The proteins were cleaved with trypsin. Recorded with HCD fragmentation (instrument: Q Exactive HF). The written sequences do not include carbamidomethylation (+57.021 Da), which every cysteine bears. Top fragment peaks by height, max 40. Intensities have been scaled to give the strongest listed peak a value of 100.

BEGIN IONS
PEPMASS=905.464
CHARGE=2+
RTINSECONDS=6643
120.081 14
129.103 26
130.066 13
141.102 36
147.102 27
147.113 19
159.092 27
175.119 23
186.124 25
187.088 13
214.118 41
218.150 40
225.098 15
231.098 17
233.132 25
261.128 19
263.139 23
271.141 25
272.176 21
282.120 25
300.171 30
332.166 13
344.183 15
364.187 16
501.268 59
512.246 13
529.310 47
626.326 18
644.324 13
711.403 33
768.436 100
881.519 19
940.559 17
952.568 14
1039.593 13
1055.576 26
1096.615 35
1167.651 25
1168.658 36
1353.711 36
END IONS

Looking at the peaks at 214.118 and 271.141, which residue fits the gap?
With a residue mass of 57.021, glycine (G) matches the gap of 57.023.

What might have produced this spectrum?
NVGWGEAGSALPAAPGLSR
Certainty: 0.99

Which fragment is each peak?
768.44: y8
529.31: y5
214.12: b2
1168.66: y13 iso1
1353.71: y15
1096.62: y12
159.09: imm. W
1167.65: y13
186.12: a2
271.14: b3
175.12: y1
881.52: y9
1039.59: y11

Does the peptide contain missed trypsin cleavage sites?
Count: 0.

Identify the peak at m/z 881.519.
The ion observed at m/z 881.519 is y9. It represents the last 9 residues (LPAAPGLSR), charge 1+.

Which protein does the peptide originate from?
Uncharacterized protein (CHLRE_06g270800v5, A0A2K3DNB3), residues 432 to 450.

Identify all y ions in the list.
y1, y5, y8, y9, y11, y12, y13 and y15.